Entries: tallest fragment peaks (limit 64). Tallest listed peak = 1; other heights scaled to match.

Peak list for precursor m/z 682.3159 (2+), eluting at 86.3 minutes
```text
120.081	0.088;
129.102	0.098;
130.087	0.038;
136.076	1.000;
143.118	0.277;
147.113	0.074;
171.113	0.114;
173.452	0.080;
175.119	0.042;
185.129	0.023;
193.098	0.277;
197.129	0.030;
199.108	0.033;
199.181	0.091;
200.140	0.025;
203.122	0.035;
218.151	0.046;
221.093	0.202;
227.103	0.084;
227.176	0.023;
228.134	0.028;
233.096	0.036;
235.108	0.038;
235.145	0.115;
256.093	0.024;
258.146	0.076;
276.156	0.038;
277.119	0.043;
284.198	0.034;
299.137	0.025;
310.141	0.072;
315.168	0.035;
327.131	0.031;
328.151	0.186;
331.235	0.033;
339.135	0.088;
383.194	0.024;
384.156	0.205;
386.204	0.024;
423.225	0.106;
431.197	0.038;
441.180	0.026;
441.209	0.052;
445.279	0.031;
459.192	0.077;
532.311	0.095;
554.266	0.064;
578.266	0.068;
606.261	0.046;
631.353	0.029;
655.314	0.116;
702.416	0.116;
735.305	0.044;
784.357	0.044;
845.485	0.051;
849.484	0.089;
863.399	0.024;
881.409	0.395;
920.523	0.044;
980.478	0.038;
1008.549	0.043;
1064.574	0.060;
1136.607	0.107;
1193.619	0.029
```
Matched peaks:
  120.081 imm(F)
  129.102 y1-H2O
  130.087 y1-NH3
  136.076 imm(Y)
  147.113 y1
  193.098 a2
  197.129 int(VP)
  199.108 int(PE-CO)
  221.093 b2
  227.103 int(PE)
  233.096 int(TM)
  258.146 y2-H2O
  276.156 y2
  277.119 int(FE)
  310.141 int(PET-H2O)
  328.151 int(PET)
  384.156 b3
  423.225 y3
  441.209 y7 2+
  459.192 int(PETM)
  554.266 y4
  606.261 int(PETMF)
  655.314 y5
  735.305 int(PETMFE)
  784.357 y6
  863.399 y7-H2O
  881.409 y7
  980.478 y8
Leading candidate: GYYVPETMFEK (confidence 99%)
Modifications: none | Elemental formula: C64H90N12O19S | Calculated monoisotopic mass: 1362.6166 Da | Precursor mass error: +0.5 ppm | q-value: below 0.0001 | Residues whose order the peaks leave open: G1-Y2
Probably co-isolated: IIGAYTLTQNLR, 2+, precursor 681.89. Ions: y1 175.119, b2 227.176, b3 284.198, y5 631.353, y7 845.485, y8 1008.549, y10 1136.607

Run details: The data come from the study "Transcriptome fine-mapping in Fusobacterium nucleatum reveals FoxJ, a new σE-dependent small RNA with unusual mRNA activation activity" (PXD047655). The sample is from Fusobacterium nucleatum subsp. nucleatum ATCC 23726. Recorded for this sample: strain: ATCC 23726; material: cells; genome: NZ_CP028109.1. Digestion of the proteins employed trypsin. The measurements used Orbitrap Fusion as the mass spectrometer and HCD for fragmentation.